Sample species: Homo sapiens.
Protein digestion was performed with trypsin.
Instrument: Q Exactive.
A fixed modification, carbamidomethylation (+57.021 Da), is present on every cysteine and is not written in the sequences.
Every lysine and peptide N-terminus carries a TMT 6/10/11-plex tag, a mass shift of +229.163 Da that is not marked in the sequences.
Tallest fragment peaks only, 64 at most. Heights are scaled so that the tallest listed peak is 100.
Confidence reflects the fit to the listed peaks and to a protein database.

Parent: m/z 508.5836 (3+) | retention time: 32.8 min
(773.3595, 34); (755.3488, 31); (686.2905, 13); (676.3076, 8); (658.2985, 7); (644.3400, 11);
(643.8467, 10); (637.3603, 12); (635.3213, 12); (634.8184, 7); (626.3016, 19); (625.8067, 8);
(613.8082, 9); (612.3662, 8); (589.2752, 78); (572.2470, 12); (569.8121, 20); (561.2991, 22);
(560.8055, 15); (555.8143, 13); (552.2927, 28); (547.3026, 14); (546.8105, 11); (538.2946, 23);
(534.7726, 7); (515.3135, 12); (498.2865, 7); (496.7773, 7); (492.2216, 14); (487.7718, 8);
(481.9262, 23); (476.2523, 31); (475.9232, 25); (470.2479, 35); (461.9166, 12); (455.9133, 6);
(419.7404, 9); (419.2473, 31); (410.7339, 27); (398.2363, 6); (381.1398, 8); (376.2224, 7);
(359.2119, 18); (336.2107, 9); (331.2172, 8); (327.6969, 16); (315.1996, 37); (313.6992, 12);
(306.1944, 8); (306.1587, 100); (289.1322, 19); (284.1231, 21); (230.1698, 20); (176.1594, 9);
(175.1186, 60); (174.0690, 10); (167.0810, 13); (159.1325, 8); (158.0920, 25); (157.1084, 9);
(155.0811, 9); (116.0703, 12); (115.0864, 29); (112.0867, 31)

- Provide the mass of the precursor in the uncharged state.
  Neutral mass: 1522.729 Da; formula: (m/z − 1.00728) × 3.

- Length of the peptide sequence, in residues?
  Length: 10 residues.

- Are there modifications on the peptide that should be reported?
  Yes, it carries phosphorylation on S5.

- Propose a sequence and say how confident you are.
  ERRPS(ph)PGEMR, probability 0.99

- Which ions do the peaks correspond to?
  R-NH3 immonium at 112.0867; internal PG at 155.0811; y1-H2O at 157.1084; y1-NH3 at 158.0920; y1 at 175.1186; whole tag at 230.1698; internal PGE at 284.1231; y2-NH3 at 289.1322; y2 at 306.1587; b3-NH3++ at 327.6969; a1 at 331.2172; b3++ at 336.2107; b1 at 359.2119; b4-NH3++ at 376.2224; b5-H3PO4++ at 419.2473; precursor-H3PO4+++ at 475.9232; y4 at 492.2216; b2-NH3 at 498.2865; b2 at 515.3135; b8-H3PO4++ at 560.8055; y5-NH3 at 572.2470; y5 at 589.2752; y6-H3PO4 at 658.2985; y7-H3PO4 at 755.3488

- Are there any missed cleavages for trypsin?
  1 found, after R2.

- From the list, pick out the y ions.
  y1, y2, y4 and y5.

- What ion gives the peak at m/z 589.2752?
  The signal at m/z 589.2752 corresponds to y5, namely the last 5 residues (PGEMR), charge 1+.